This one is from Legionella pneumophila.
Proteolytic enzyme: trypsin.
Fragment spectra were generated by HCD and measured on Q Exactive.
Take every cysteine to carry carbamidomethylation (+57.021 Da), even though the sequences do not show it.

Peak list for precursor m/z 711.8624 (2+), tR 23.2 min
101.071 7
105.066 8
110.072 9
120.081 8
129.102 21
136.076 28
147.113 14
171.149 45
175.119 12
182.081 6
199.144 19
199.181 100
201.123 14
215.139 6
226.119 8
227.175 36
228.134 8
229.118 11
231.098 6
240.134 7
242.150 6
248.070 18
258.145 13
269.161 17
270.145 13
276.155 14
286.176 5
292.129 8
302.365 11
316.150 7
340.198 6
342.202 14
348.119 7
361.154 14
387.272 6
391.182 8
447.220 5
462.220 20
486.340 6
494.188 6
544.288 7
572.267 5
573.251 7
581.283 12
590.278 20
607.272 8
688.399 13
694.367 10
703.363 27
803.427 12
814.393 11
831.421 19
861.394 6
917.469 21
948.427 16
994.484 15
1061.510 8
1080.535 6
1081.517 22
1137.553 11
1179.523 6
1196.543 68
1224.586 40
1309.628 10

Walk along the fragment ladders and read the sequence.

Since the precursor at m/z 711.8624 has charge 2+, its neutral mass is 1421.710 Da.

Beginning at water plus a proton (19.018), read the y ions from the C-terminus:
y1 147.113: +128.095 = K
y2 276.155: +129.042 = E
y3 391.182: +115.027 = D
y4 462.220: +71.038 = A
y5 590.278: +128.058 = Q
y6 703.363: +113.085 = L/I
y7 831.421: +128.058 = Q
y8 994.484: +163.063 = Y
y9 1081.517: +87.033 = S
y10 1196.543: +115.026 = D
y11 1309.628: +113.085 = L/I
The last y ion falls 113.09 short of MH+, which corresponds to L/I

b ladder, starting at 1.007 for a proton, read from the N-terminus:
b2 227.175: +226.168 = maybe L/I + L/I
b3 342.202: +115.027 = D

It matches ILDSYQLQADEK, which is 1421.704 Da by calculation. The masses do not tell L from I, so that choice is not read from the ladders.

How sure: 99%
Peak identities: y1 = 147.113 | y2 = 276.155 | y3 = 391.182 | y4 = 462.220 | y5 = 590.278 | y6 = 703.363 | y7 = 831.421 | y8 = 994.484 | y9 = 1081.517 | y10 = 1196.543 | y11 = 1309.628 | b2 = 227.175 | b3 = 342.202 | y1-H2O = 129.102 | y2-H2O = 258.145 | y5-H2O = 572.267 | y5-NH3 = 573.251 | y7-NH3 = 814.393 | y10-NH3 = 1179.523 | a2 = 199.181 | internal LD-CO = 201.123 | internal LD = 229.118 | internal QL = 242.150 | internal YQ = 292.129 | internal LDS = 316.150 | internal DSYQ = 494.188 | immonium Q = 101.071 | immonium Y = 136.076